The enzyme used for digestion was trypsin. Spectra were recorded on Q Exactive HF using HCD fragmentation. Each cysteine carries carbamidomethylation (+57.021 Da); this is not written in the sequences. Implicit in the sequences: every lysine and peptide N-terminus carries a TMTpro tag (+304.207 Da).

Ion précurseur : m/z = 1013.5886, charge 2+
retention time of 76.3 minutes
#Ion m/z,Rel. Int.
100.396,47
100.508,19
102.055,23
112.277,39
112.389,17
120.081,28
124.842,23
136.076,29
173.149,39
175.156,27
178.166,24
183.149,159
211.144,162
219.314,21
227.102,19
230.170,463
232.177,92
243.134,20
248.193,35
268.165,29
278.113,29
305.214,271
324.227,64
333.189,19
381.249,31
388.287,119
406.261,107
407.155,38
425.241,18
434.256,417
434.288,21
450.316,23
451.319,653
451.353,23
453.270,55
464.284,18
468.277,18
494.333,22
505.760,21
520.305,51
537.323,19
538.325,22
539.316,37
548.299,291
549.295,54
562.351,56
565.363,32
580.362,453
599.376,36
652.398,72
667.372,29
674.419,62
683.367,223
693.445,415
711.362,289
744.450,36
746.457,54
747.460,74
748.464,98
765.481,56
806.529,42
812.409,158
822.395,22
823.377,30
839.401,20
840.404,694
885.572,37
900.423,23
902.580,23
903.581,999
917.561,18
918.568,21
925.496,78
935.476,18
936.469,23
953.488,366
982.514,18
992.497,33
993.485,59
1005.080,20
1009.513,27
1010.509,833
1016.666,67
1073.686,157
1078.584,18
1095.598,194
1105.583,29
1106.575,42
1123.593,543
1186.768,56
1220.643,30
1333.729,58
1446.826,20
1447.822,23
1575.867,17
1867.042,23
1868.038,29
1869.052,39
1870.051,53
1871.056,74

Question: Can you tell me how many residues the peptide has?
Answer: The peptide is 12 residues long.

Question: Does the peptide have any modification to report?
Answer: None.

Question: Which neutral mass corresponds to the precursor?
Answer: Applying (m/z − 1.00728) × 2 yields 2025.163 Da.

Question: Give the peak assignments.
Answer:
m/z 451.32: y1
m/z 580.36: y2
m/z 693.45: y3
m/z 806.53: y4
m/z 903.58: y5
m/z 1016.67: y6
m/z 1073.69: y7
m/z 1186.77: y8
m/z 434.26: b1
m/z 548.30: b2
m/z 711.36: b3
m/z 840.40: b4
m/z 953.49: b5
m/z 1010.51: b6
m/z 1123.59: b7
m/z 1220.64: b8
m/z 1333.73: b9
m/z 1575.87: b11
m/z 434.29: y1-17
m/z 562.35: y2-18
m/z 885.57: y5-18
m/z 822.40: b4-18
m/z 823.38: b4-17
m/z 935.48: b5-18
m/z 936.47: b5-17
m/z 992.50: b6-18
m/z 993.49: b6-17
m/z 1105.58: b7-18
m/z 1106.58: b7-17
m/z 406.26: a1
m/z 520.31: a2
m/z 683.37: a3
m/z 812.41: a4
m/z 925.50: a5
m/z 982.51: a6
m/z 1095.60: a7
m/z 1005.08: precursor-17^2
m/z 183.15: internal LP-28
m/z 211.14: internal LP
m/z 243.13: internal EL
m/z 268.17: internal GLP
m/z 278.11: internal NY
m/z 324.23: internal LPI
m/z 381.25: internal LGLP
m/z 407.16: internal NYE
m/z 453.27: internal PIIE
m/z 102.06: immonium E
m/z 136.08: immonium Y
m/z 305.21: cleaved tag

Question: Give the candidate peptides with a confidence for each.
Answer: ENYELGLPIIEK
How sure: almost certain
Could also be: none